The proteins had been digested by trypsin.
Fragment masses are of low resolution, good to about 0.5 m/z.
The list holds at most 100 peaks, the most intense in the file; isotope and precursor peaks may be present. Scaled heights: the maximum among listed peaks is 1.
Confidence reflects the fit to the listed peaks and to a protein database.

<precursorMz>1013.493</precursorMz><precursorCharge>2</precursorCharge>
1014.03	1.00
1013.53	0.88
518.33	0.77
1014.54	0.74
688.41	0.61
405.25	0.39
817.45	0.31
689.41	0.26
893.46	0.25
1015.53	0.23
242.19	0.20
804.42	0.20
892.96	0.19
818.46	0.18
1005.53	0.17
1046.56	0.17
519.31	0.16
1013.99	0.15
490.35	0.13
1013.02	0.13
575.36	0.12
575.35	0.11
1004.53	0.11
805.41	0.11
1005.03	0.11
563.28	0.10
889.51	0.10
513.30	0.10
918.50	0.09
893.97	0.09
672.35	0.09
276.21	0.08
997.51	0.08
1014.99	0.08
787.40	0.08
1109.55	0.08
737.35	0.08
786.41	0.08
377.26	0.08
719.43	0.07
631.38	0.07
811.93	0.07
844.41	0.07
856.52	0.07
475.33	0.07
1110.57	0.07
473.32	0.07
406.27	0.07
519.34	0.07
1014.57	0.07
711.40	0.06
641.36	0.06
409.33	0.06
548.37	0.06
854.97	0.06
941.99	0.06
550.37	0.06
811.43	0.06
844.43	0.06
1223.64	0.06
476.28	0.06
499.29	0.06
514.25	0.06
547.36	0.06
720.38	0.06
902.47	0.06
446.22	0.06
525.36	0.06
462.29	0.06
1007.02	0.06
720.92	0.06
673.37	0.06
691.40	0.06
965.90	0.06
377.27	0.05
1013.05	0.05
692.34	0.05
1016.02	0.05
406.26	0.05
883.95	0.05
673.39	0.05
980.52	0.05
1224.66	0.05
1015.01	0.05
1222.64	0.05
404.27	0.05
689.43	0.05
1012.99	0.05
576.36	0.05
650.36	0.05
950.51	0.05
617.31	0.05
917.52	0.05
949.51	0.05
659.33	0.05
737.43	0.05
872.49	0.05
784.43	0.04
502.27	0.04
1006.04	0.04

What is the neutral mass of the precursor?
Taking the proton mass 1.00728 off the m/z and then multiplying by 2 gives 2024.971 Da.

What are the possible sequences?
GAIYLGNDIEYEGLGGQTR
Confidence: 99%

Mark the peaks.
  242.19 b3
  276.21 y2
  377.26 a4
  404.27 y3
  405.25 b4
  406.26 b4+i
  490.35 a5
  518.33 y5 or b5
  547.36 a6
  575.36 b6
  576.36 b6+i
  631.38 y6
  672.35 b7-NH3
  688.41 y7
  689.43 b7
  786.41 b8-H2O
  787.40 b8-NH3
  804.42 b8
  805.41 b8+i
  811.43 y15(2+)
  817.45 y8
  818.46 y8+i
  889.51 a9
  892.96 y16(2+)
  917.52 b9
  949.51 y17(2+)
  980.52 y9
  1004.53 prec-H2O(2+)
  1046.56 b10
  1109.55 y10
  1110.57 y10+i
  1222.64 y11

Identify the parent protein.
Membrane protein TMS1 (TMS1, Q12116), residues 329 to 347.